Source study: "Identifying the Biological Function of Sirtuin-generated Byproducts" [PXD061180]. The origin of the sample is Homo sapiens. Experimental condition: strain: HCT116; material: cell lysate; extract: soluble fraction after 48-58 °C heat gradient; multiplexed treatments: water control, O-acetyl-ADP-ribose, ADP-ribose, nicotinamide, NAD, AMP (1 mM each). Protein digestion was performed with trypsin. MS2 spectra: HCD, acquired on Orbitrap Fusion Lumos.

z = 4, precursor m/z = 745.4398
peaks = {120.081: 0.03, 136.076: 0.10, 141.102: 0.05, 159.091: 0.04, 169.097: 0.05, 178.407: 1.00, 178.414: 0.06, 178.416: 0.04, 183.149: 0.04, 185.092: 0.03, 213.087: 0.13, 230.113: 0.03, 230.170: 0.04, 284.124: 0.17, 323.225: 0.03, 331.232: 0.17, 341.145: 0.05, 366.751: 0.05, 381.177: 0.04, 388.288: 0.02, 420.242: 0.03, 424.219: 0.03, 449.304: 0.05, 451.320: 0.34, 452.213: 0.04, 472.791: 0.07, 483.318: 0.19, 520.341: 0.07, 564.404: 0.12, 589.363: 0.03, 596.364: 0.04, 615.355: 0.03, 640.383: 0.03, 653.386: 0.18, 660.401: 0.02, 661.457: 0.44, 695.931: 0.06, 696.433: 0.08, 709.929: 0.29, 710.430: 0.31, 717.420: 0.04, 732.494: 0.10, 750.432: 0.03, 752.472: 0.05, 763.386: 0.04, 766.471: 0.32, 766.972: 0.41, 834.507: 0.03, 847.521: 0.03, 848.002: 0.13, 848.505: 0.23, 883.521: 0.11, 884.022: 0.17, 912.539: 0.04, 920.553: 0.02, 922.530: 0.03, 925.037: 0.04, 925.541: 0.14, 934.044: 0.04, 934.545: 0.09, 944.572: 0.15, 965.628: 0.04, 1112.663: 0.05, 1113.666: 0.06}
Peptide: [+304.2071]-DLK[+304.2071]PENLLYATPAPDAPLK[+304.2071]
Assignment confidence: almost certain
Calculated mass: 2977.7310 Da | Precursor mass error: -0.3 ppm | Matched intensity: 68% | Protein: Calcium/calmodulin-dependent protein kinase type IV (CAMK4, Q16566) | Protein positions: 164-182 | Measured neutral mass: 2977.730 Da | Order not shown by the fragments: L2-K3, P4-E5, P12-A13
Peak labels:
- 136.076: imm(Y)
- 141.102: internal PA-CO
- 169.097: internal PA
- 185.092: internal PD-CO
- 213.087: internal PD
- 284.124: internal APD
- 331.232: y3++
- 341.145: internal PEN
- 366.751: y4++
- 381.177: internal PAPD
- 420.242: b1
- 451.320: y1
- 452.213: internal PAPDA
- 472.791: y6++
- 483.318: b3++
- 564.404: y2
- 596.364: b5++
- 653.386: b6++
- 661.457: y3
- 709.929: b7++
- 710.430: b7++ iso1
- 732.494: y4
- 766.471: b8++
- 766.972: b8++ iso1
- 847.521: y5
- 848.002: b9++
- 848.505: b9++ iso1
- 883.521: b10++
- 884.022: b10++ iso1
- 925.037: b11-H2O++
- 934.044: b11++
- 944.572: y6
- 965.628: b3
- 1112.663: y8
- 1113.666: y8 iso1